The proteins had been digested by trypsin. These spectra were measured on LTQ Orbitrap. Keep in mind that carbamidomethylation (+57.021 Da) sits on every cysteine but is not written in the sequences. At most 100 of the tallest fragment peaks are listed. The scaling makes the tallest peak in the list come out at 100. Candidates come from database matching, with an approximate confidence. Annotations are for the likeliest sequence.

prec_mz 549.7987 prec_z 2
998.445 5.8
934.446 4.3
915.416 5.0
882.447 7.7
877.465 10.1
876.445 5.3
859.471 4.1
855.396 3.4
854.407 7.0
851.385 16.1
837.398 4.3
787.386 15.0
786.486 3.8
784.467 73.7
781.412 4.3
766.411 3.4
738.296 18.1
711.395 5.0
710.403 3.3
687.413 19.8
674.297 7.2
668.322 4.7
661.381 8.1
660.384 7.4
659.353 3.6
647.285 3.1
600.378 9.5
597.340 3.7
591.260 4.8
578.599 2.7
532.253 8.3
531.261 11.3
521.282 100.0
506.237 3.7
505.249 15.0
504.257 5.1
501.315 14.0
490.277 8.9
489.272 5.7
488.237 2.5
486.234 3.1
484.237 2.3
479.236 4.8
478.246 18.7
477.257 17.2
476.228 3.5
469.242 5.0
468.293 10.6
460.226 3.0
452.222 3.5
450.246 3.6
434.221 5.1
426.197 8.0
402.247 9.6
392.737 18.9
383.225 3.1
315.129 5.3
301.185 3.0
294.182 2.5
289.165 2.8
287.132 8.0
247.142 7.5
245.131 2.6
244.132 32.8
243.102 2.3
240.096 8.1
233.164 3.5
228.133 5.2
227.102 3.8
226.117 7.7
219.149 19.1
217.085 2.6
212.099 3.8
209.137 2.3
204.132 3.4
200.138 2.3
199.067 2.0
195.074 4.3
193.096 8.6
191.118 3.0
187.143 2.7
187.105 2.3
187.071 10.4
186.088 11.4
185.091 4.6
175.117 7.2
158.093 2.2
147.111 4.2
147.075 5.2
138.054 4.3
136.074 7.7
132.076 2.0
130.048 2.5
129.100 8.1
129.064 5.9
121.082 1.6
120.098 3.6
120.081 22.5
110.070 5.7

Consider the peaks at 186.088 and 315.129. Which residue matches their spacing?
The spacing of 129.041 matches glutamate (E), whose residue mass is 129.043.

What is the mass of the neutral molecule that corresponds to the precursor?
The neutral mass is 1097.583 Da, from (m/z − 1.00728) × 2.

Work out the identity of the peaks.
175.117 [y1 +R]; 289.165 [y2 +N]; 402.247 [y3 +L]; 501.315 [y4 +V]; 600.378 [y5 +V]; 687.413 [y6 +S]; 784.467 [y7 +P]; 392.737 [y7(2+)]; 129.064 [b2 +AG]; 186.088 [b3 +G]; 315.129 [b4 +E]; 477.257 [y9-NH3(2+)]; 158.093 [a3]; 287.132 [a4]

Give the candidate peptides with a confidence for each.
AGGEPSVVLNR, 99%

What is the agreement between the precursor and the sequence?
That is an error of -0.1 ppm, since the calculated m/z is 549.7987.

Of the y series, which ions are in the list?
y1, y2, y3, y4, y5, y6 and y7.